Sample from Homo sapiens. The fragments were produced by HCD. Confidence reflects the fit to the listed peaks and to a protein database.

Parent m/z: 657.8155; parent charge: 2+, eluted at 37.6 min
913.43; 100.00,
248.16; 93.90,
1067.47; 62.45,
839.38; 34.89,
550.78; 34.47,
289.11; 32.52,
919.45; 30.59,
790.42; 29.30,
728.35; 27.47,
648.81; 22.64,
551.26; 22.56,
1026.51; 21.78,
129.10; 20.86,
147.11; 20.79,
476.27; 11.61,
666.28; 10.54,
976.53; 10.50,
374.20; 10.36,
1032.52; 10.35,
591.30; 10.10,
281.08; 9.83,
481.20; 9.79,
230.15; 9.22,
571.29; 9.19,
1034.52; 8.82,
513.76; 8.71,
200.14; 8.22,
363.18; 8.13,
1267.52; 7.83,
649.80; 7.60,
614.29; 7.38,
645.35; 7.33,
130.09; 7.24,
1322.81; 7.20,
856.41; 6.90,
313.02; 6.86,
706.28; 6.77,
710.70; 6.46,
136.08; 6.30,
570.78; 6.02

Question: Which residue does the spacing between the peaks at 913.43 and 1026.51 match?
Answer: It works out to 113.08, which fits leucine or isoleucine (L/I) (residue mass 113.08).

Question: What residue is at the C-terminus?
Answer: Lysine (K)

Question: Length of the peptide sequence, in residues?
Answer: Its length is 12 residues.

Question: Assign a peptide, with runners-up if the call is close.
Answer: SSNIGQHDLDTK
How sure: confident, 99%

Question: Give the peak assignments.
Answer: 129.10 [y1-H2O]; 130.09 [y1-NH3]; 147.11 [y1]; 230.15 [y2-H2O]; 248.16 [y2]; 289.11 [b3]; 363.18 [y3]; 476.27 [y4]; 481.20 [int HDLD]; 513.76 [y9^2]; 570.78 [y10^2]; 591.30 [y5]; 614.29 [y11^2]; 648.81 [parent-H2O^2]; 728.35 [y6]; 839.38 [y7-NH3]; 856.41 [y7]; 913.43 [y8]; 1026.51 [y9]; 1067.47 [b10]

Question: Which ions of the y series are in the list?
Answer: y1, y2, y3, y4, y5, y6, y7, y8, y9, y10 and y11.

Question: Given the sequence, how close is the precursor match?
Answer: Error -3.6 ppm vs. calculated m/z 657.8179.